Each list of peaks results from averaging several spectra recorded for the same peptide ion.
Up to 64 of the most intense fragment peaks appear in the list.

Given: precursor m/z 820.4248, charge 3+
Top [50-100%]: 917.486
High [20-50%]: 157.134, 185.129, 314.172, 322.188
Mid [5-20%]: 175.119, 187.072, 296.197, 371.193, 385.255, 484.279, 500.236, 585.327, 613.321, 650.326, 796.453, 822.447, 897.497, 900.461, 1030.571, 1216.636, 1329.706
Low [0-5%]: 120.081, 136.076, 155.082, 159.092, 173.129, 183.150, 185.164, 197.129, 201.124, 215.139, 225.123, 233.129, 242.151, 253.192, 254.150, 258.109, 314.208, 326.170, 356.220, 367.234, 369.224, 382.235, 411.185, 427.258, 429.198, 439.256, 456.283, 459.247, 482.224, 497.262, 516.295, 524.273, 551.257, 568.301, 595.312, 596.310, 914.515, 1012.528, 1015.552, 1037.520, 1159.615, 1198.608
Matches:
1. VETSM[+15.9949]PRALELGEIPGIVNDFR (high)
Calculated mass: 2458.2526 Da; Order taken from the database: V1-L11, P15-I17, N19-D20
Annotated peaks: 120.081 is immonium F, 155.082 is internal-PG, 157.134 is internal-AL-CO, 175.119 is y1, 185.129 is internal-AL, 187.072 is internal-GE, 201.124 is a2, 314.172 is internal-ALE, 322.188 is y2, 356.220 is internal-LEL, 367.234 is internal-PGIV, 427.258 is internal-ALEL, 429.198 is internal-ELGE, 459.247 is y8^2+, 500.236 is b5-CH4SO, 551.257 is y4, 596.310 is internal-PGIVND, 613.321 is b11-H2O^2+, 650.326 is y5, 900.461 is y8-NH3, 917.486 is y8, 1030.571 is y9, 1159.615 is y10, 1216.636 is y11

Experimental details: Sample: Escherichia coli. Fragmentation = HCD.